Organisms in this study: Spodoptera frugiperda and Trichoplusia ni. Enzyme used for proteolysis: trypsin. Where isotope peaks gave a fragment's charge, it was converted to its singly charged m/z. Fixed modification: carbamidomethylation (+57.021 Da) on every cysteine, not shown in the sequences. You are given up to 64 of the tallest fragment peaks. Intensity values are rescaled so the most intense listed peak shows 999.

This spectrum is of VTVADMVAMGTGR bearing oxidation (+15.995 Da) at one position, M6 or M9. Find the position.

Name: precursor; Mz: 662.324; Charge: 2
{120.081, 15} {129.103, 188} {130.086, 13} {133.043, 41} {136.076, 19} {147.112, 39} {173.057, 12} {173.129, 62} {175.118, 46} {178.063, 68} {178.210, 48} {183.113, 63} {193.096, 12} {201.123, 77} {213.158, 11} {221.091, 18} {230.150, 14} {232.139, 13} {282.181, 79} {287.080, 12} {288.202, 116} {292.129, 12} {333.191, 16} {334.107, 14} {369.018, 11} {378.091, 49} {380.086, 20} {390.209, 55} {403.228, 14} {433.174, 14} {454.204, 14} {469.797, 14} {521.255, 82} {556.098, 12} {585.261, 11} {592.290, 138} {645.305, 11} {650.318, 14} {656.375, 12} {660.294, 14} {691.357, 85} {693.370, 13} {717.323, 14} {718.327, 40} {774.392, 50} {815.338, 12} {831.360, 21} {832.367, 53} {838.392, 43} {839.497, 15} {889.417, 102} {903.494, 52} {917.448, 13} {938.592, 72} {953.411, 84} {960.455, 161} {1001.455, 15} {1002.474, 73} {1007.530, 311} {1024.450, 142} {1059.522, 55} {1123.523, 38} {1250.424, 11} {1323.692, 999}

Site = M6; peptide = VTVADM[+15.9949]VAMGTGR. Fits M6, not M9: y5 at 521.255, y6 at 592.290 and y7 at 691.357.

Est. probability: 0.99
Matched peaks:
  175.118 y1
  232.139 y2
  333.191 y3
  390.209 y4
  521.255 y5
  592.290 y6
  691.357 y7
  838.392 y8
  953.411 y9
  1024.450 y10
  1123.523 y11
  201.123 b2
  774.392 y8-CH4SO
  889.417 y9-CH4SO
  960.455 y10-CH4SO
  1059.522 y11-CH4SO
  183.113 b2-H2O
  282.181 b3-H2O
  173.129 a2
  334.107 internal ADM[+15.9949]
  433.174 internal VADM[+15.9949]